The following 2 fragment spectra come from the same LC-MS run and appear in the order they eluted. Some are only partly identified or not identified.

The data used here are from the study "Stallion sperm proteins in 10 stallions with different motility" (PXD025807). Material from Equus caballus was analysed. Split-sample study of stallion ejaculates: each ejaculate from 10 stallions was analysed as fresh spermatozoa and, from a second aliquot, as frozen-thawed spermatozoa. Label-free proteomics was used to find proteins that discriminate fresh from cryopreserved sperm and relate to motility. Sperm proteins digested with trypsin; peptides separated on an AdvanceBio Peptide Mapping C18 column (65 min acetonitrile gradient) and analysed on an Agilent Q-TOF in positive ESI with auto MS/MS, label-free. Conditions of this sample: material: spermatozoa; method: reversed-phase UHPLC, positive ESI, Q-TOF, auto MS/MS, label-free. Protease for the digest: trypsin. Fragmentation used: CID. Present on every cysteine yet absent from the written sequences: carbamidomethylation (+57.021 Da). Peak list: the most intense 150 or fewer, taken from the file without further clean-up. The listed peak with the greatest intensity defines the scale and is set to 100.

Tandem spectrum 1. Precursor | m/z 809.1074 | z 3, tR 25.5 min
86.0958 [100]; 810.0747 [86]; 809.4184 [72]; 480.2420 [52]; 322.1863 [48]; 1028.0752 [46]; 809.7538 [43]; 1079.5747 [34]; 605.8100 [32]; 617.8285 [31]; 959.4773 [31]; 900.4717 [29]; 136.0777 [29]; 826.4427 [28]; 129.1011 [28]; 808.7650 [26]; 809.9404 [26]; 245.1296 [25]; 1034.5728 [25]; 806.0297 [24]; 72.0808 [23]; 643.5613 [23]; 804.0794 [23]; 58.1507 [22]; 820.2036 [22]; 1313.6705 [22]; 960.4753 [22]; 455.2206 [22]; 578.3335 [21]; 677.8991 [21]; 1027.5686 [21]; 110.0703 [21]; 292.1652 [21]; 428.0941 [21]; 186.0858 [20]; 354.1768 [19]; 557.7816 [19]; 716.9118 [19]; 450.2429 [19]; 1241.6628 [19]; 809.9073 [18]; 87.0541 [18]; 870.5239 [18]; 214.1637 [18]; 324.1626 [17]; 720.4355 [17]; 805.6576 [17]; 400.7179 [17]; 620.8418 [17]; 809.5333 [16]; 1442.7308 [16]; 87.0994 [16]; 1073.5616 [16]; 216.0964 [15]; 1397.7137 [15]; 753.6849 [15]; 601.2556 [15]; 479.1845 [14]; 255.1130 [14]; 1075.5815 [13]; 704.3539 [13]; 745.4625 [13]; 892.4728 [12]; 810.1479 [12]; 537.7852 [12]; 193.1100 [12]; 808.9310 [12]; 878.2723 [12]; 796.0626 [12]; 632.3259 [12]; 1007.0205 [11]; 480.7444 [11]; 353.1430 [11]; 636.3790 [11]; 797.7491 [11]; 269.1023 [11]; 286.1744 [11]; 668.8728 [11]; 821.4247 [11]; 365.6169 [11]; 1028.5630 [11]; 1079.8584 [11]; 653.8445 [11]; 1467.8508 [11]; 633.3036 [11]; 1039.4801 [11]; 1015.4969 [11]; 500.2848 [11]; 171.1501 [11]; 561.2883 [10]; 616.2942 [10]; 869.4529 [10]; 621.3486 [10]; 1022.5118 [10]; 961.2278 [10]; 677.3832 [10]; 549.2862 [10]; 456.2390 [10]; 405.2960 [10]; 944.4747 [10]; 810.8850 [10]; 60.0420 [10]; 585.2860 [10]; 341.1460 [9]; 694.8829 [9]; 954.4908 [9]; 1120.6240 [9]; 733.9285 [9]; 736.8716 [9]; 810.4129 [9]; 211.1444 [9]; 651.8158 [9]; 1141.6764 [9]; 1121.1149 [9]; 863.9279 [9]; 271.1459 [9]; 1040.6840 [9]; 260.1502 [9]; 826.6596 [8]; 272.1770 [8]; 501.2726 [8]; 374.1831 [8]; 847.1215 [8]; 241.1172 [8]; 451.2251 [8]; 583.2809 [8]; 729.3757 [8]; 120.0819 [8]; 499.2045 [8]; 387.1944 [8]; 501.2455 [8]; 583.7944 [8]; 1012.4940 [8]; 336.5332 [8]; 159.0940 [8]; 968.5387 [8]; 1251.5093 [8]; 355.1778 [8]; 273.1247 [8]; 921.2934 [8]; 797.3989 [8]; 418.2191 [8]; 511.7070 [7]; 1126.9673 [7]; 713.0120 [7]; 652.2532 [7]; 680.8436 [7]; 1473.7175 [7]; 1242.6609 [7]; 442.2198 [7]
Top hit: NASVFINRPALGILPPENFVEK (confidence 90%)
Annotated peaks: 959.4773 y8; 480.2420 y8++; 1027.5686 y18++; 1120.6240 y20++; 186.0858 b2; 632.3259 b6; 620.8418 b12++; 677.3832 b13++; 733.9285 b14++; 1075.5815 b20++; 129.1011 y1-H2O; 374.1831 y6-H2O++; 255.1130 b3-H2O; 354.1768 b4-H2O; 501.2455 b5-H2O; 668.8728 b13-NH3++; 87.0541 a1; 341.1460 internal-PEN; 72.0808 imm V; 86.0958 imm L/I; 120.0819 imm F; 87.0994 imm L/I 13C; 355.1778 b4-H2O 13C; 480.7444 y8++ 13C; 621.3486 b12++ 13C; 960.4753 y8 13C; 1028.0752 y18++ 13C

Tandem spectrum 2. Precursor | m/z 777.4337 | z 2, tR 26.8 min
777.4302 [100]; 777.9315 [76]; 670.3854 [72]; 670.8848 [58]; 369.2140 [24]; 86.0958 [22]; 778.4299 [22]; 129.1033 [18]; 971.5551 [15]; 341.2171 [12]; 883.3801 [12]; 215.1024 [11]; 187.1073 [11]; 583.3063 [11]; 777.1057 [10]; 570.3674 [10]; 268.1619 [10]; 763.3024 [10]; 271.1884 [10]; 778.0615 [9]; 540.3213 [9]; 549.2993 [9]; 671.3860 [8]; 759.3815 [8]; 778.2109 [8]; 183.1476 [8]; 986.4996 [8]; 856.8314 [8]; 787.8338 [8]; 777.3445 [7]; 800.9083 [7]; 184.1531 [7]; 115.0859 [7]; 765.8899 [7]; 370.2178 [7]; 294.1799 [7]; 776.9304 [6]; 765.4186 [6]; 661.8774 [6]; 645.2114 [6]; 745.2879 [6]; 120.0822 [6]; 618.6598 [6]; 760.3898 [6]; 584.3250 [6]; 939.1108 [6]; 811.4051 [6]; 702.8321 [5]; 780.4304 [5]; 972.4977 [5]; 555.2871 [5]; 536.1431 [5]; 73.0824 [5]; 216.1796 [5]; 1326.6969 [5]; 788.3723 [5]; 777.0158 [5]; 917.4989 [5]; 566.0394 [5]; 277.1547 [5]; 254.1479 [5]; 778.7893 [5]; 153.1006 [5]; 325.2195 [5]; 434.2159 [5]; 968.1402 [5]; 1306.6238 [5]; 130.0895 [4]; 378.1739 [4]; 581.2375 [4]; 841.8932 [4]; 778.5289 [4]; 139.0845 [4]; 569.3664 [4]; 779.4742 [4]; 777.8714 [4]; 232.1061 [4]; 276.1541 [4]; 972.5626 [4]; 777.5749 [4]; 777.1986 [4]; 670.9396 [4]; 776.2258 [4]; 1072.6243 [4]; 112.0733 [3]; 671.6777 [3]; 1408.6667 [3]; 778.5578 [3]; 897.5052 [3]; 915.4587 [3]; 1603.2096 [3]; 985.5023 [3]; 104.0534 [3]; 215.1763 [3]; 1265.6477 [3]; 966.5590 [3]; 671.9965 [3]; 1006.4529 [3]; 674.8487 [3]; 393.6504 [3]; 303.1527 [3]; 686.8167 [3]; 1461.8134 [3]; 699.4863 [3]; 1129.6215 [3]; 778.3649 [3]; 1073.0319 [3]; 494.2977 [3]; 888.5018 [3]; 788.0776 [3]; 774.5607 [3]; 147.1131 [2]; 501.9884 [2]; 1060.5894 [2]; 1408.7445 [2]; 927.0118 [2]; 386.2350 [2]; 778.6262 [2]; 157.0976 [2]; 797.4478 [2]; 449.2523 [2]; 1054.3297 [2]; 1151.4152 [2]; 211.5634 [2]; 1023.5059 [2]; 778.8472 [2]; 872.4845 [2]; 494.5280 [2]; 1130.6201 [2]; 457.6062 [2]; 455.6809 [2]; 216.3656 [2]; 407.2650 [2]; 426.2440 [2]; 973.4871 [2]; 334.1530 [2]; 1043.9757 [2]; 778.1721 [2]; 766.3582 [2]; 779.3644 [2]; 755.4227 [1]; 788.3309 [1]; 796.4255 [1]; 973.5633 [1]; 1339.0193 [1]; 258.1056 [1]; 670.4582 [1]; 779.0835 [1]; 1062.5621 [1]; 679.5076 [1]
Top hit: unidentified